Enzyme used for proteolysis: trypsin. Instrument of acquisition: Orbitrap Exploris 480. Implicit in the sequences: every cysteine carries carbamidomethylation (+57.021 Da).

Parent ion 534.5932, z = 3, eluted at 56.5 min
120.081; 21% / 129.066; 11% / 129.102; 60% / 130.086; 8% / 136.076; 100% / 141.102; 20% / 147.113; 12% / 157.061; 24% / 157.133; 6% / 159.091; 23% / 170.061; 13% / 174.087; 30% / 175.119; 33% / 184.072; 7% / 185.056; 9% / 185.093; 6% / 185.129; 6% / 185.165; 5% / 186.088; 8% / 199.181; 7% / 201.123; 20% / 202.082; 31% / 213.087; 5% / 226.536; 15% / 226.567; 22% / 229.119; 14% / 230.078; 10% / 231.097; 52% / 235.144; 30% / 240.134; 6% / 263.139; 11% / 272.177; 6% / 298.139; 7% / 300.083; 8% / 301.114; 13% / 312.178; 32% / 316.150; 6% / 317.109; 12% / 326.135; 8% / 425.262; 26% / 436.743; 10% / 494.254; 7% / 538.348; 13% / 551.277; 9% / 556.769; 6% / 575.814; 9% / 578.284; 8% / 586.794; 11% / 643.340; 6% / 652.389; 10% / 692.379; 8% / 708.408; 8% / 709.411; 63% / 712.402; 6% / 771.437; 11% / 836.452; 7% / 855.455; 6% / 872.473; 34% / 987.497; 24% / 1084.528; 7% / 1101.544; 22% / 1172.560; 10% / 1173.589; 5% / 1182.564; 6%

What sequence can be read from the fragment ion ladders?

With a charge of 3+, the precursor at m/z 534.5932 amounts to 1600.758 Da as a neutral molecule.

The y ions, taken from the C-terminus, build up from water plus a proton (19.018):
y1 175.119: +156.101 = R
y2 312.178: +137.059 = H
y3 425.262: +113.084 = L/I
y4 538.348: +113.086 = L/I
y5 652.389: +114.041 = N
y6 709.411: +57.022 = G
y7 872.473: +163.062 = Y
y8 987.497: +115.024 = D
y9 1101.544: +114.047 = N
Final y -> MH+: 500.22 = a gap that this step does not resolve

b ladder from the N-terminus, baseline proton = 1.007:
b2 202.082: +201.075 = possibly N + S (order not shown)
b3 317.109: +115.027 = D

The complement of y 1101.544 lies 184.12 from b 317.109: possibly A + L/I (order not shown)

From these steps alone: [gap 201.075]D[gap 184.12]NDYGNLLHR. Read L as L or I.

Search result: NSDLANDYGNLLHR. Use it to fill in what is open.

- NS: calculated 201.075, observed 201.075
- LA: calculated 184.121, observed 184.12
Whole peptide: calculated 1600.759 Da, measured 1600.758.

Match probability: 0.99
Fragment matches: 136.076 -> imm(Y), 157.133 -> int(LA-28), 174.087 -> a2, 175.119 -> y1, 184.072 -> b2-18, 185.056 -> b2-17, 185.129 -> int(LA), 186.088 -> int(AN), 201.123 -> int(DL-28), 202.082 -> b2, 229.119 -> int(DL), 230.078 -> int(ND), 298.139 -> int(SDL-18), 300.083 -> b3-17, 301.114 -> int(AND), 312.178 -> y2, 316.150 -> int(SDL), 317.109 -> b3, 425.262 -> y3, 436.743 -> y7(2+), 494.254 -> y8(2+), 538.348 -> y4, 551.277 -> y9(2+), 578.284 -> y10-17(2+), 586.794 -> y10(2+), 643.340 -> y11(2+), 652.389 -> y5, 692.379 -> y6-17, 709.411 -> y6, 855.455 -> y7-17, 872.473 -> y7, 987.497 -> y8, 1101.544 -> y9